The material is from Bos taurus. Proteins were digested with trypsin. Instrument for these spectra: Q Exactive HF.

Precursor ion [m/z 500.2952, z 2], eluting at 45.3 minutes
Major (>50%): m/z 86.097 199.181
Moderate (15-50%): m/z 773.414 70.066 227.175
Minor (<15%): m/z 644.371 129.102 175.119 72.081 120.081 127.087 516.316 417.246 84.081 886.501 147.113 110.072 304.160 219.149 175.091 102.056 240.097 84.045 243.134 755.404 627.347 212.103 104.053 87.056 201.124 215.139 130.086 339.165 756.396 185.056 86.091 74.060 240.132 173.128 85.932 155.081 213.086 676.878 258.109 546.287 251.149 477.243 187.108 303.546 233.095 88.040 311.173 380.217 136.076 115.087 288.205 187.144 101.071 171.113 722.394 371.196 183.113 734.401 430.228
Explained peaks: 72.08 (imm V), 84.05 (imm E-H2O), 86.10 (imm L/I), 101.07 (imm Q), 102.06 (imm E), 175.12 (y1), 199.18 (a2), 215.14 (internal IE-CO), 227.18 (b2), 240.10 (internal EQ-H2O), 243.13 (internal IE), 258.11 (internal EQ), 304.16 (y2), 417.25 (y3), 516.32 (y4), 627.35 (y5-NH3), 644.37 (y5), 755.40 (y6-H2O), 756.40 (y6-NH3), 773.41 (y6), 886.50 (y7)
Hits: {"IIEQVLER": 0.99}
Modifications: none; Elemental formula: C44H78N12O14; Mass error: -0.2 ppm; Backbone bonds with an ion: 7 of 7; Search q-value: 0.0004; Protein: Vacuolar protein sorting-associated protein 33B (VPS33B, Q2HJ18); Order taken from the database: none